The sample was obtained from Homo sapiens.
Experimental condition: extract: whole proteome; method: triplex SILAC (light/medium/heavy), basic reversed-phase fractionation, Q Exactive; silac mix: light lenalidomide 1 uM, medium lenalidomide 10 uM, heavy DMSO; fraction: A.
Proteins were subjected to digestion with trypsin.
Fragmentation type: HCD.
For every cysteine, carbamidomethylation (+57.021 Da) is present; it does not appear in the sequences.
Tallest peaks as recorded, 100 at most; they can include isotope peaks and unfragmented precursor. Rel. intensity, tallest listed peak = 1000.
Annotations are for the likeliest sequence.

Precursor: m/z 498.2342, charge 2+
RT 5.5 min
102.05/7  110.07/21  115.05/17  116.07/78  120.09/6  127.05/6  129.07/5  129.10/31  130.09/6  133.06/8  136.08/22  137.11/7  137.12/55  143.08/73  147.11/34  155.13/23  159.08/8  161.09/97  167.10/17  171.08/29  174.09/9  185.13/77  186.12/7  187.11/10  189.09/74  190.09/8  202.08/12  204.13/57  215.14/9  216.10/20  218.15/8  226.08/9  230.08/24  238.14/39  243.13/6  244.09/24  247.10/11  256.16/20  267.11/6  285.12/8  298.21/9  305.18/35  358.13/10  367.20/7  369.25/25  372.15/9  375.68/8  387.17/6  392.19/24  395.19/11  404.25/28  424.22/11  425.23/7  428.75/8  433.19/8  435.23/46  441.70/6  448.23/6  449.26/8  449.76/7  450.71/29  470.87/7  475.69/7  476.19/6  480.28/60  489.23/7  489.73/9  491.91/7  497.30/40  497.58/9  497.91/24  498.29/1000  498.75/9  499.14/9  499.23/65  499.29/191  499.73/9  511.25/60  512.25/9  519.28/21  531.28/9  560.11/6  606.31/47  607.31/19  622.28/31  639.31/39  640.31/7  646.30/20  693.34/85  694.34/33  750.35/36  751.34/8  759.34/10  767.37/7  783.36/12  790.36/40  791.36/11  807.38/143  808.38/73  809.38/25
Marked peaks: 147.11 is y1, 218.15 is y2, 305.18 is y3, 404.25 is y4, 519.28 is y5, 606.31 is y6, 693.34 is y7, 807.38 is y8, 189.09 is b2, 129.10 is y1-H2O, 130.09 is y1-NH3, 790.36 is y8-NH3, 395.19 is y8-H2O^2+, 171.08 is b2-H2O, 285.12 is b3-H2O, 372.15 is b4-H2O, 161.09 is a2, 489.23 is precursor-H2O^2+, 489.73 is precursor-NH3^2+, 190.09 is b2 13C, 607.31 is y6 13C, 694.34 is y7 13C, 791.36 is y8-NH3 13C, 808.38 is y8 13C, 809.38 is y8 13C2
Call: STNSSDVSAK (0.99)
PTMs: none | Elemental formula: C38H66N12O19 | Calculated monoisotopic mass: 994.4567 Da | Error: -2.9 ppm | Protein match: WD repeat and HMG-box DNA-binding protein 1 (WDHD1, O75717) | Species: Homo sapiens | Neutral mass: 994.454 Da | Order taken from the database: S1-T2